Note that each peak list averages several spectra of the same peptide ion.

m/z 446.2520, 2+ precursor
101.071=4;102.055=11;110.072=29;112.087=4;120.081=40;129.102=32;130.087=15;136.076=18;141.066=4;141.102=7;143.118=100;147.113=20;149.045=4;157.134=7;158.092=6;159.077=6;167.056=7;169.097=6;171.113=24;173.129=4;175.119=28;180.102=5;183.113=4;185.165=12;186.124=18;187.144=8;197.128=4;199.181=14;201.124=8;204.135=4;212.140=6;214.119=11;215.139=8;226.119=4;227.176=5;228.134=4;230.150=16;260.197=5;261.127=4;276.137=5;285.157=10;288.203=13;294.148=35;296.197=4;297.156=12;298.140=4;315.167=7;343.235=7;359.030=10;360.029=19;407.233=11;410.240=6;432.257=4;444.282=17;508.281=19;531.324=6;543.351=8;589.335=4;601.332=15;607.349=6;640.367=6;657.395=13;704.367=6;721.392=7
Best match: GLNVTIM(+15.99)K (very strong)
Elemental formula: C38H70N10O12S
Monoisotopic mass: 890.4895 Da
Cleavages seen: 6 of 7
Protein: CTP synthase (pyrG, P0A7E5)
Identified fragments:
- y(1)-H2O, 129.102
- y(1)-NH3, 130.087
- a(2), 143.118
- y(1), 147.113
- b(2), 171.113
- y(2)-CH4SO, 230.150
- y(2)-H2O, 276.137
- b(3), 285.157
- y(2), 294.148
- internal-NVT-H2O, 297.156
- internal-NVT, 315.167
- y(3)-CH4SO, 343.235
- y(3), 407.233
- y(4)-CH4SO, 444.282
- y(4), 508.281
- y(5)-CH4SO, 543.351
- y(5)-H2O, 589.335
- y(5), 607.349
- y(6)-CH4SO, 657.395
- y(6)-NH3, 704.367
- y(6), 721.392

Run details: In terms of species, the sample is from Escherichia coli. Fragmentation = HCD.